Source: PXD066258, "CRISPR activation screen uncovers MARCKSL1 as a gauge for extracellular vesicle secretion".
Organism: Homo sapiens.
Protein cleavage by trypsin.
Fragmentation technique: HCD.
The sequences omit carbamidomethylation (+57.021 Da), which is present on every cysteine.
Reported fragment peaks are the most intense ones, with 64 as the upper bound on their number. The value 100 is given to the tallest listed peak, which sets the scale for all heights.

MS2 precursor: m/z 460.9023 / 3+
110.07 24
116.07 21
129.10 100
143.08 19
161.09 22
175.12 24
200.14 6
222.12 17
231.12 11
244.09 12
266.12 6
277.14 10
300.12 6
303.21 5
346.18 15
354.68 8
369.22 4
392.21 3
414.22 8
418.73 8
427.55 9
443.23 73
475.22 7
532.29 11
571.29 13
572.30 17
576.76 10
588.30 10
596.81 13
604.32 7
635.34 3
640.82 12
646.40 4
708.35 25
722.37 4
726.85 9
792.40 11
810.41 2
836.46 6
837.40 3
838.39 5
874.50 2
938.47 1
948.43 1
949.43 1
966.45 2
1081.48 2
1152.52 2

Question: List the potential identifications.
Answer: STENIKHQPGGGR, 0.99

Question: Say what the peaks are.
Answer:
m/z 110.07: H immonium
m/z 161.09: a2
m/z 175.12: y1
m/z 222.12: y5²⁺
m/z 244.09: internal EN
m/z 266.12: internal HQ
m/z 300.12: b3-H2O
m/z 346.18: y4
m/z 354.68: y7²⁺
m/z 418.73: y8²⁺
m/z 443.23: y5
m/z 532.29: y10²⁺
m/z 571.29: y6
m/z 588.30: y11-NH3²⁺
m/z 596.81: y11²⁺
m/z 708.35: y7
m/z 792.40: b7-H2O
m/z 810.41: b7
m/z 938.47: b8